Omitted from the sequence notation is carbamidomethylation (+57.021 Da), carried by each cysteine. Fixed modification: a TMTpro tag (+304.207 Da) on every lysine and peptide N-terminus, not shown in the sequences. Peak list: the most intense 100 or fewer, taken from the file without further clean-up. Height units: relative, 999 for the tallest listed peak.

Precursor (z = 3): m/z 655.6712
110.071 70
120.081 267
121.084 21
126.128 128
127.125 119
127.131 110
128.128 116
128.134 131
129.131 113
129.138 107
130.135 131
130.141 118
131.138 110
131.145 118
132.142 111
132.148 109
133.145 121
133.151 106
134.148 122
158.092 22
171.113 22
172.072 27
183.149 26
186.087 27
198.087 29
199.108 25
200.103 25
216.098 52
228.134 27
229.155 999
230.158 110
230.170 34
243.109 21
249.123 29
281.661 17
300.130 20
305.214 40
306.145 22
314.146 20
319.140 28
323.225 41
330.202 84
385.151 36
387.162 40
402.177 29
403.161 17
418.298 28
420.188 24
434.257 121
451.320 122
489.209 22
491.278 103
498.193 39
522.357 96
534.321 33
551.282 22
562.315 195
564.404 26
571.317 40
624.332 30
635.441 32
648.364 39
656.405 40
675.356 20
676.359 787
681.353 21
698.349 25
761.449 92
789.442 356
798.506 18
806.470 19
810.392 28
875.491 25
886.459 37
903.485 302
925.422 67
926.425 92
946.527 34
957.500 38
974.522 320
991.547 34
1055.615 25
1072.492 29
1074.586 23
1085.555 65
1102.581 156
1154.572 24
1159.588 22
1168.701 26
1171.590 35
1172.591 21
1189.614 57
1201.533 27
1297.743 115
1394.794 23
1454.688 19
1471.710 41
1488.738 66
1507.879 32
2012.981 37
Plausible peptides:
1. EGANINAQSQNGFTPL - 99%
Calculated monoisotopic mass: 1963.9924 Da | Backbone bonds with an ion: 12 of 15 | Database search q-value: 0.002 | Measured neutral mass: 1963.992 Da | Termini: one end was not made by the enzyme | Order not shown by the fragments: Q10-G12, P15-L16
Fragment ions:
- 229.155: y2
- 676.359: b4
- 789.442: b5
- 974.522: b7
- 903.485: b6
- 120.081: Imm-F
- 562.315: b3
- 1102.581: b8
- 130.135: tag reporter
- 128.134: tag reporter
- 126.128: tag reporter
- 134.148: tag reporter
- 133.145: tag reporter
- 434.257: b1
- 127.125: tag reporter
- 131.145: tag reporter
- 130.141: tag reporter
- 128.128: tag reporter
- 129.131: tag reporter
- 132.142: tag reporter
- 127.131: tag reporter
- 230.158: y2 13C
- 131.138: tag reporter
- 132.148: tag reporter
- 129.138: tag reporter
- 133.151: tag reporter
- 491.278: b2
- 761.449: a5
- 330.202: y3
- 1488.738: b12
- 1085.555: b8-NH3
- 1189.614: b9
- 216.098: internal QS
- 1471.710: b12-NH3
- 305.214: whole tag
- 387.162: internal SQNG
- 648.364: a4
- 957.500: b7-NH3
- 886.459: b6-NH3
- 946.527: a7
- 534.321: a3
- 198.087: internal QS-H2O
- 249.123: internal FT
- 319.140: internal NGF
- 228.134: internal NI
- 172.072: internal NG
- 186.087: internal AN
- 199.108: internal TP
- 200.103: internal AQ
- 875.491: a6
- 420.188: internal NGFT
- 1074.586: a8
- 158.092: internal AN-CO
- 171.113: internal TP-CO
- 306.145: internal GFT
- 121.084: Imm-F 13C
- 243.109: internal QN
- 314.146: internal NAQ
- 300.130: internal QNG

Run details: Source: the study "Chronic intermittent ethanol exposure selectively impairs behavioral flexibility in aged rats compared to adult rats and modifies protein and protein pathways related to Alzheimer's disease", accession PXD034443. The biological source of the sample is Rattus norvegicus. Sample details: material: hippocampus; time: young adult (8 weeks old at start); tmt mix: ethanol gavage and water gavage rats; fraction: 17. Proteins were proteolysed with trypsin. Analysis was carried out on Q Exactive HF.